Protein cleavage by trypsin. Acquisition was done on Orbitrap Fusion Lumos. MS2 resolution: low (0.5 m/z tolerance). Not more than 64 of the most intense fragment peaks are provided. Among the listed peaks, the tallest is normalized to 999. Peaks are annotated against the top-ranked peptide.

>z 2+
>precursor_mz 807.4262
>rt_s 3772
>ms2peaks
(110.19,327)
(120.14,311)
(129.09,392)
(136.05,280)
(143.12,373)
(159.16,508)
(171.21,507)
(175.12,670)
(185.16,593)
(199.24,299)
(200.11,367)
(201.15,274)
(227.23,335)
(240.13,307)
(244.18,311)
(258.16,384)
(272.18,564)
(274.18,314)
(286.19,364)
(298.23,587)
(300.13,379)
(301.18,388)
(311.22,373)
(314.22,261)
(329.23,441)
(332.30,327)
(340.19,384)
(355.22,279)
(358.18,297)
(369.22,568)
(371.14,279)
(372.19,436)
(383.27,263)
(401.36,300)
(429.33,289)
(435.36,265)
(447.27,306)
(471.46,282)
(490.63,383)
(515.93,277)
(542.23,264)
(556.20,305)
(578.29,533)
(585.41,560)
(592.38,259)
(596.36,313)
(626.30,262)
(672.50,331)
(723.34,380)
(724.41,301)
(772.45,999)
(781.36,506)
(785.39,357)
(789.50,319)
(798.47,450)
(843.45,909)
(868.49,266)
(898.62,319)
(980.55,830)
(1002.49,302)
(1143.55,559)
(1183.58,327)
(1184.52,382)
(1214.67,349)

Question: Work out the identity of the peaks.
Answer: 772.45 = y7 | 843.45 = y8 | 980.55 = y9 | 175.12 = y1 | 1143.55 = y10 | 171.21 = b2 | 798.47 = precursor-H2O++ | 329.23 = b4 | 258.16 = b3 | 311.22 = b4-H2O | 143.12 = a2 | 1214.67 = y11 | 110.19 = Imm-H | 240.13 = b3-H2O | 471.46 = b6 | 136.05 = Imm-Y

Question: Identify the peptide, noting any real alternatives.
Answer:
1. GISAAAYHAGLENAIR (prob. 99%)

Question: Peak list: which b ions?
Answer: b2, b3, b4 and b6.

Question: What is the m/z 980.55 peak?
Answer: m/z 980.55 is assigned as y9, that is, the last 9 residues (HAGLENAIR), charge 1+.

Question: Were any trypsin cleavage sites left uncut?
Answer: No site was missed.

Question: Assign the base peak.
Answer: That peak, m/z 772.45, is y7: the last 7 residues (GLENAIR), charge 1+.